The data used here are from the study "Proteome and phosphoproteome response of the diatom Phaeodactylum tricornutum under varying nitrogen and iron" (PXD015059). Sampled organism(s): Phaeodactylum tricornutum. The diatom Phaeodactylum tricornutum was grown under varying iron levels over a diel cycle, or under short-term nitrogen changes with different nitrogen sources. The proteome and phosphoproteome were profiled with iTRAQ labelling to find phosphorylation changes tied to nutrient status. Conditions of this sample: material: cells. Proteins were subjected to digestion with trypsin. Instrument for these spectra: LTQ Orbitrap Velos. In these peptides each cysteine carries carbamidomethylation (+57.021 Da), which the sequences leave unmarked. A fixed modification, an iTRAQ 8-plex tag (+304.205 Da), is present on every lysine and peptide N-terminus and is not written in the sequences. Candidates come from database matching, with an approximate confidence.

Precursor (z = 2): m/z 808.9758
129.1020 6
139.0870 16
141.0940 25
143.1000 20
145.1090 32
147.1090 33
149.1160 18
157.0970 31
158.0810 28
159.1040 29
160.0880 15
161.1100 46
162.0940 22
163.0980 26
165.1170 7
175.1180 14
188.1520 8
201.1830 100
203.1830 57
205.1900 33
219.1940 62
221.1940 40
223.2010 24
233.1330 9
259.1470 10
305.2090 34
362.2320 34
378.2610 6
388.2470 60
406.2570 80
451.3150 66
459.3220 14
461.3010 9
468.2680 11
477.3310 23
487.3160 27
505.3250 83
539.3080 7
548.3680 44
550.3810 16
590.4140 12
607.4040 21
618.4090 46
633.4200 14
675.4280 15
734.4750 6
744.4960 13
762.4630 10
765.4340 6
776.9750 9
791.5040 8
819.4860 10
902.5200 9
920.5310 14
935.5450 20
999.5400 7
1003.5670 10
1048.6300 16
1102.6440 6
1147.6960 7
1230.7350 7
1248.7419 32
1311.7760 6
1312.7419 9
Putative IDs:
- TVIGSGTM[Oxidation]VK (99%)
PTMs: oxidation on M8 | Monoisotopic mass: 1615.9429 Da | Precursor mass error: -3.6 ppm | Share of listed intensity explained: 35% | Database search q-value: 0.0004 | Protein: peptidylprolyl isomerase (PTTT1_LOCUS14884, A0A8J9S3Z4) | Position in protein: 68-77 | Species: Phaeodactylum tricornutum | Observed mass: 1615.937 Da
Assignments:
tag ion: 305.2090
a1: 378.2610
b1: 406.2570
y1: 451.3150
a2: 477.3310
b2-H2O: 487.3160
b2: 505.3250
y2: 550.3810
a3: 590.4140
b3: 618.4090
y3-CH4SO: 633.4200
b4: 675.4280
b5: 762.4630
parent-CH4SO++: 776.9750
b6: 819.4860
b7-H2O: 902.5200
b7: 920.5310
y7-CH4SO: 935.5450
y7: 999.5400
b8-CH4SO: 1003.5670
y8-CH4SO: 1048.6300
y9-CH4SO: 1147.6960